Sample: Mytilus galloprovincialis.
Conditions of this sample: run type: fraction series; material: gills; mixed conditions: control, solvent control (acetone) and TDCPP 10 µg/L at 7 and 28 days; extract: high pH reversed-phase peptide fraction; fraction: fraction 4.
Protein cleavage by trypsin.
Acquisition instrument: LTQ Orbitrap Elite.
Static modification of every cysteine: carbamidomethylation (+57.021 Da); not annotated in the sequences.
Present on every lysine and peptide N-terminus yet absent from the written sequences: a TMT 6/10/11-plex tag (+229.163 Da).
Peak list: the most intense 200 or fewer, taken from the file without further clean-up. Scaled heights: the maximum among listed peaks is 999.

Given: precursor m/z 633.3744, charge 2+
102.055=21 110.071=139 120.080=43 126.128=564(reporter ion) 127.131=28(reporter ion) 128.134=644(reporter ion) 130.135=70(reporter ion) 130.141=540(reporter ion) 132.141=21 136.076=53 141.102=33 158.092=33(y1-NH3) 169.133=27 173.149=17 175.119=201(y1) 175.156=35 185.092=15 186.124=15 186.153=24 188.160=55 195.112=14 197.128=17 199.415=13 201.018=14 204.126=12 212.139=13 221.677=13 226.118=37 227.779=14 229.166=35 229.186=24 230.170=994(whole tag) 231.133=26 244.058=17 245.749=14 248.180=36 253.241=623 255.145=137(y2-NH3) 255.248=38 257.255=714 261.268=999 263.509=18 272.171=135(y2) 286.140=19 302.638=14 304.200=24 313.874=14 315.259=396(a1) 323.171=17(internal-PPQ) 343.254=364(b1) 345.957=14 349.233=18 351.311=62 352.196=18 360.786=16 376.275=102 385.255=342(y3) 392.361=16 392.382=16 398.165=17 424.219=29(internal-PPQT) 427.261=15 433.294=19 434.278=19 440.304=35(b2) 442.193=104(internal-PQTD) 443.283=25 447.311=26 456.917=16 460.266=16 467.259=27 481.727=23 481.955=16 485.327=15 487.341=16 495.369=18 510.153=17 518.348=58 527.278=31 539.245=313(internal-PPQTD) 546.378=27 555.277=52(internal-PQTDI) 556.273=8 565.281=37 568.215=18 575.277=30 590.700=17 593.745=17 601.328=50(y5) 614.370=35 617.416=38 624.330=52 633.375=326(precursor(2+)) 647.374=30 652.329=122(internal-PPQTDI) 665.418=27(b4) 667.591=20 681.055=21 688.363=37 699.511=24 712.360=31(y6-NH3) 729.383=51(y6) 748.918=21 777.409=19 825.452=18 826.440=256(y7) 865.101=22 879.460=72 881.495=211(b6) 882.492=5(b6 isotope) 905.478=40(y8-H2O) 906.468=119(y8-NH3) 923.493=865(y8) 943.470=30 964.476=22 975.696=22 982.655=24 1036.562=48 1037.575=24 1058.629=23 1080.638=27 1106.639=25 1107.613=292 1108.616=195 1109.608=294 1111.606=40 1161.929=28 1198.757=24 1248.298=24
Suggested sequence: LPPQTDIPR (prob. 0.99)
Modified residues: only the fixed ones | Molecular formula: C54[13C]4H97N14[15N]O16 | Monoisotopic mass: 1264.7342 Da | Mass error: +0.0 ppm | Backbone bonds with an ion: 7 of 8